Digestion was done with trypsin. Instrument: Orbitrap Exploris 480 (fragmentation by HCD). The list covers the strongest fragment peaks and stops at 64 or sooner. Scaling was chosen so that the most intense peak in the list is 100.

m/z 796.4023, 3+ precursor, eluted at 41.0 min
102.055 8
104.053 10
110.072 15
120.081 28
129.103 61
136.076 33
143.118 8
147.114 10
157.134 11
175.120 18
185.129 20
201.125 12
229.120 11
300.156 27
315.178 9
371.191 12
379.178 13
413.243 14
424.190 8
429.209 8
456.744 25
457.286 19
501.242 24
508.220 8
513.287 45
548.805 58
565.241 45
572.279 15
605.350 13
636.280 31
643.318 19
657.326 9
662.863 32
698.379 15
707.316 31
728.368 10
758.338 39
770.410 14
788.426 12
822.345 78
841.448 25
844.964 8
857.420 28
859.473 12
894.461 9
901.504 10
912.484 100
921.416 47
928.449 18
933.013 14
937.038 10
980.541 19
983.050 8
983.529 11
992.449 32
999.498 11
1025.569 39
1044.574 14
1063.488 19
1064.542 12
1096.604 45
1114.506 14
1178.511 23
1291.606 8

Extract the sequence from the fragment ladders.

The precursor is at m/z 796.4023, its charge is 3+, and its neutral mass is 2386.185 Da.

We read the y series from the C-terminus, starting from water plus a proton (19.018):
y1 175.120: +156.102 = R
y3 379.178: +204.058 = perhaps C + T, or G + M(+15.99) (order unknown)
y4 508.220: +129.042 = E
y5 565.241: +57.021 = G
y6 636.280: +71.039 = A
y7 707.316: +71.036 = A
y8 822.345: +115.029 = D
y9 921.416: +99.071 = V
y10 992.449: +71.033 = A
y11 1063.488: +71.039 = A
y12 1178.511: +115.023 = D
y13 1291.606: +113.095 = L/I
Mass difference, last y ion to MH+: 1095.59 = an open gap

The b ladder begins at 1.007 (a proton) and is read from the N-terminus:
b? 728.368: +727.361 = an open gap
b? 841.448: +113.080 = L/I
b? 912.484: +71.036 = A
b? 1025.569: +113.085 = L/I
b? 1096.604: +71.035 = A

That gives (727.361 Da)LALALDAAVDAAGE(204.058 Da)R; these steps do not settle the rest. Mass does not tell L from I, so L stands for either.

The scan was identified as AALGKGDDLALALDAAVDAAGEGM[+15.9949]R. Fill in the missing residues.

Gap 727.361 -> AALGKGDD (727.350)
Gap 204.058 -> GM[+15.9949] (204.057)
Peptide mass: 2386.180 Da (calculated).

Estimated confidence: almost certain, 99%
Ion assignments:
m/z 912.484: b10
m/z 822.345: y8
m/z 548.805: b12(2+)
m/z 921.416: y9
m/z 1096.604: b12
m/z 565.241: y5
m/z 513.287: b11(2+)
m/z 1025.569: b11
m/z 992.449: y10
m/z 662.863: b14(2+)
m/z 636.280: y6
m/z 707.316: y7
m/z 857.420: y9-CH4SO
m/z 300.156: internal DLA
m/z 841.448: b9
m/z 456.744: b10(2+)
m/z 501.242: y5-CH4SO
m/z 1178.511: y12
m/z 185.129: internal AL
m/z 643.318: y7-CH4SO
m/z 1063.488: y11
m/z 928.449: y10-CH4SO
m/z 175.120: y1
m/z 572.279: y6-CH4SO
m/z 698.379: b15(2+)
m/z 413.243: internal DLAL
m/z 379.178: y3
m/z 605.350: b13(2+)
m/z 371.191: internal ALDA
m/z 201.125: internal DL-CO
m/z 157.134: internal AL-CO
m/z 229.120: internal DL
m/z 728.368: b8
m/z 104.053: immonium M
m/z 894.461: b10-H2O
m/z 315.178: y3-CH4SO
m/z 508.220: y4
m/z 102.055: immonium E
m/z 1291.606: y13